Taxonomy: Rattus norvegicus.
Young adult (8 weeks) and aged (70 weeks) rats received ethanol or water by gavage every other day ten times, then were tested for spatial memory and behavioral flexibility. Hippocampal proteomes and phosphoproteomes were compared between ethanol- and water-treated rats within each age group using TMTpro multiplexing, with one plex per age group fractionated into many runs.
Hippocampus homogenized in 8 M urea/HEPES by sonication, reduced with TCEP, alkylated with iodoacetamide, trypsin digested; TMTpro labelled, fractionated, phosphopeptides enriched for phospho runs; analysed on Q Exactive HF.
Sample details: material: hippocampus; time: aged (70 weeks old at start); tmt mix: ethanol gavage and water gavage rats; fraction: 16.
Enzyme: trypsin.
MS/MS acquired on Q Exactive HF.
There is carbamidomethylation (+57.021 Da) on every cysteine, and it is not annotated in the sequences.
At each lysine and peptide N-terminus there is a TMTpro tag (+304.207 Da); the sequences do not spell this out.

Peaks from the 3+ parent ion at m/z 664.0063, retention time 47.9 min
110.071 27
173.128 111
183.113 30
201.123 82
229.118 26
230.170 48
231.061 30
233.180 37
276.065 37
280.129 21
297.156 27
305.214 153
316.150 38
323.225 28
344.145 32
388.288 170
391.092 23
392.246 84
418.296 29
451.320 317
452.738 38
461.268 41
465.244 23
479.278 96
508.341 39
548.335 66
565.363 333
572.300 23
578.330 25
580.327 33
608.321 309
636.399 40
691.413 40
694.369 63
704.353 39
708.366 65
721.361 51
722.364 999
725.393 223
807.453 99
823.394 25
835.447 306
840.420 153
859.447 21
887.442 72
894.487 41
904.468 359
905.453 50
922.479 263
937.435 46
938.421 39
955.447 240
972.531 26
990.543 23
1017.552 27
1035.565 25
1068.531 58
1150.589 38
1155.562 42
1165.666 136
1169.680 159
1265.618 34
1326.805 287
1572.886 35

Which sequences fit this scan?
- SSENLSLDDCNK: 99%

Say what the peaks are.
internal-LS-CO 173.128
internal-LS-H2O 183.113
internal-LS 201.123
internal-LD 229.118
internal-DD 231.061
internal-DC 276.065
tag ion 305.214
internal-SLD 316.150
internal-LDD 344.145
internal-DDC 391.092
b1 392.246
y1 451.320
b2-H2O 461.268
b2 479.278
y2-NH3 548.335
y2 565.363
a3 580.327
b3 608.321
a4 694.369
b4-H2O 704.353
y3-NH3 708.366
b4 722.364
y3 725.393
a5 807.453
y4-NH3 823.394
b5 835.447
y4 840.420
a6 894.487
b6-H2O 904.468
b6-NH3 905.453
b6 922.479
y5-H2O 937.435
y5-NH3 938.421
y5 955.447
b7-H2O 1017.552
b7 1035.565
y6 1068.531
b8 1150.589
y7 1155.562
b9 1265.618

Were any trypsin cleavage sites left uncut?
No, none.

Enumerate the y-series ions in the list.
y1, y2, y3, y4, y5, y6 and y7.